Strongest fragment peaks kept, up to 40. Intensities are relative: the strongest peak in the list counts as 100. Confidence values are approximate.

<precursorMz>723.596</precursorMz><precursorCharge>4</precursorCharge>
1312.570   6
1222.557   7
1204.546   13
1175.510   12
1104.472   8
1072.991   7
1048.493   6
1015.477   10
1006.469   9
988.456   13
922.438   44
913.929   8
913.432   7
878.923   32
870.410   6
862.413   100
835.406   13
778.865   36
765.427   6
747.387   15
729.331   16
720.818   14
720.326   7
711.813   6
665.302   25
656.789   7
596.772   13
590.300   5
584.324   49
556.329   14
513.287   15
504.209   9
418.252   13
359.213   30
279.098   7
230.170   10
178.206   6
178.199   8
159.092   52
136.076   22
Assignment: [+229.1629]-EPGAYDWSSIVQHAC[+57.0215]ELEGDRSR
ID confidence: 99%
Close rivals: -
Theoretical neutral mass: 2890.3507 Da | Intensity explained: 95% | Bonds covered: 14 of 22 | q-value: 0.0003 | Protein's organism: Mus musculus | Residues whose order the peaks leave open: P2-G3, A14-E18, G19-D20, R21-R23
Explained peaks: 418.252 y3 | 590.300 y5 | 596.772 y10(2+) | 665.302 y11(2+) | 729.331 y12(2+) | 778.865 y13(2+) | 835.406 y14(2+) | 878.923 y15(2+) | 922.438 y16(2+) | 1015.477 y17(2+) | 1072.991 y18(2+) | 359.213 b1 | 513.287 b3 | 584.324 b4 | 747.387 b5 | 862.413 b6 | 1048.493 b7 | 1222.557 b9 | 1104.472 y9-17 | 1175.510 y10-17 | 1312.570 y11-17 | 656.789 y11-17(2+) | 720.326 y12-18(2+) | 720.818 y12-17(2+) | 870.410 y15-17(2+) | 913.432 y16-18(2+) | 913.929 y16-17(2+) | 1006.469 y17-18(2+) | 1204.546 b9-18 | 556.329 a4 | 279.098 internal YD | 504.209 internal PGAYD | 136.076 imm Y | 159.092 imm W | 230.170 cleaved tag

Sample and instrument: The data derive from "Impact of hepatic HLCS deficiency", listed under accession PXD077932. Organism of origin: Mus musculus. Peptides were generated by digestion with trypsin. Instrument and fragmentation method: Orbitrap Fusion Lumos, HCD.